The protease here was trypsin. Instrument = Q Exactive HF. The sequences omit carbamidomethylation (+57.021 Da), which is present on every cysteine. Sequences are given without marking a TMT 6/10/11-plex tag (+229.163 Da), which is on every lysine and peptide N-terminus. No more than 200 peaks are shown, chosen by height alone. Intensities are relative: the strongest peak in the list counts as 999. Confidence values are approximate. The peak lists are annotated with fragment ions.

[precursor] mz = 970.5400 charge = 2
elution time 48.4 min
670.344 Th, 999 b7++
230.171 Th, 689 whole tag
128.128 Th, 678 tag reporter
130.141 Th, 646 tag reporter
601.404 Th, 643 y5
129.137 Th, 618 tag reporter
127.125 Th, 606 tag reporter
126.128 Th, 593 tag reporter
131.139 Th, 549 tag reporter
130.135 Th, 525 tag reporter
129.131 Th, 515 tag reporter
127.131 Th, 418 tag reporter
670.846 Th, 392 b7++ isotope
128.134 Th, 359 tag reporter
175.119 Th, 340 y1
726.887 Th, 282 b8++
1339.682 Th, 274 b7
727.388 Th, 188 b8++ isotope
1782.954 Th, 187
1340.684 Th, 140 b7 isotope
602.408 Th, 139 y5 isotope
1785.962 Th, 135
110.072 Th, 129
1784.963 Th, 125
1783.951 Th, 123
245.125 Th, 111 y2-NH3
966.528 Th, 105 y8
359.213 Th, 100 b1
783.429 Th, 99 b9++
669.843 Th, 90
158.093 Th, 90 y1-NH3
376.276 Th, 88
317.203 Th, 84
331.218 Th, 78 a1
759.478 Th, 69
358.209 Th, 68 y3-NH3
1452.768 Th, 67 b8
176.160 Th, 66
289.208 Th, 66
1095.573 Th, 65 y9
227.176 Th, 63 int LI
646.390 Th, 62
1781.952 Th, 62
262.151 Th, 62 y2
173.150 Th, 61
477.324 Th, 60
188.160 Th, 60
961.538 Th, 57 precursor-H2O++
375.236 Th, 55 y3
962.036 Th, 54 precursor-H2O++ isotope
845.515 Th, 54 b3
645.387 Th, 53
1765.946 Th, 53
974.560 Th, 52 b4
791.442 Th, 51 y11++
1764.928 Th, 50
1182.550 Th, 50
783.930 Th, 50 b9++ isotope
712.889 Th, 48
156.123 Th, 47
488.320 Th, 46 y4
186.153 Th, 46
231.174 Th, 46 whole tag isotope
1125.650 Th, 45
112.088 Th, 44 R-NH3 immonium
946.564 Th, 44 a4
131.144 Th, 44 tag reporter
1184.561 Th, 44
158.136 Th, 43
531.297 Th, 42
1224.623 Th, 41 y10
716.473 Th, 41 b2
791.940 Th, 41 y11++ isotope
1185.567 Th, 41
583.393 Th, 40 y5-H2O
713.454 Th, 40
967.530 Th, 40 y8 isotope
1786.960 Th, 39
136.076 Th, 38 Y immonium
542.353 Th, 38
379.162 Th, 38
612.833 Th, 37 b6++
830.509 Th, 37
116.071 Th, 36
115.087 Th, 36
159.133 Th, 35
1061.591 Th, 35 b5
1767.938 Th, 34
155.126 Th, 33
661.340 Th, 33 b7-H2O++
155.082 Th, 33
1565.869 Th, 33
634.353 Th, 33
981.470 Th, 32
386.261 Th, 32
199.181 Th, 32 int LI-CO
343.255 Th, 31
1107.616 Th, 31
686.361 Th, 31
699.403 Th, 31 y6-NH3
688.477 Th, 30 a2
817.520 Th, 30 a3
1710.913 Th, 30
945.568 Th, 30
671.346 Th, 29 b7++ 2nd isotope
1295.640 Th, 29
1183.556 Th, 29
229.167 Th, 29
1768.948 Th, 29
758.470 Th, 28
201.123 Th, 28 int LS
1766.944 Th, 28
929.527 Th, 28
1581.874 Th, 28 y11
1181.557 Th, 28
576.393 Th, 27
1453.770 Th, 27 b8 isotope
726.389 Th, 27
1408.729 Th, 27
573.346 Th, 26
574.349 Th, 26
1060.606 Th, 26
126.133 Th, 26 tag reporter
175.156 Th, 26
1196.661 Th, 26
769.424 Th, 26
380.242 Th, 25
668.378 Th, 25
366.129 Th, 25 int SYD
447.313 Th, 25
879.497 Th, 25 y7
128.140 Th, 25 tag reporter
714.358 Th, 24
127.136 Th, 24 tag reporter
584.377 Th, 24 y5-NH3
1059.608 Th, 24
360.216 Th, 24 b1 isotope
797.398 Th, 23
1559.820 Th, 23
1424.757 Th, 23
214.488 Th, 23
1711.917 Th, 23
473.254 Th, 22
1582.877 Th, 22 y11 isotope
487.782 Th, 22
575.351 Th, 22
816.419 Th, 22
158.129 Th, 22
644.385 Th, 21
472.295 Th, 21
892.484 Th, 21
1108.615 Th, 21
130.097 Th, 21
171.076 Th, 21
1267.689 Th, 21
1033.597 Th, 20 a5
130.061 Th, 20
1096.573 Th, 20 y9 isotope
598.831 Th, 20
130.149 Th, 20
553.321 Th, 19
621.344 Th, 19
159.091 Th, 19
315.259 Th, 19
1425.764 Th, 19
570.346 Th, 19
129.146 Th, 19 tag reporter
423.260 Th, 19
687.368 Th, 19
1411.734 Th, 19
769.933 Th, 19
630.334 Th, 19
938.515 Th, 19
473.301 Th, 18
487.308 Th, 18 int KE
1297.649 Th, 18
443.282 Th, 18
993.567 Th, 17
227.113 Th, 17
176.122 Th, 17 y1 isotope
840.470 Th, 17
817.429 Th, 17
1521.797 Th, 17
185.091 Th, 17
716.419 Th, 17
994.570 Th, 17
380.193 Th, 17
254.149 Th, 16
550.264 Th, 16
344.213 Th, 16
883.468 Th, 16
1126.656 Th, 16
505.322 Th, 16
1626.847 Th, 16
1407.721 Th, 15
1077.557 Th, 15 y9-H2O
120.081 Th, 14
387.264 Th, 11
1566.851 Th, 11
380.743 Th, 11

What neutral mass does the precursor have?
1939.065 Da, the result of (m/z minus 1.00728) times 2.

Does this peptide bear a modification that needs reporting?
No modification to report.

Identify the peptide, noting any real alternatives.
EKEESYDLILSR
Estimated probability: 90%
Probable co-eluting peptide: SPGVM(ox)DNPLVMHQLR [z=2] - y4 553.321, b4 570.346, y8 993.567, y9 1107.616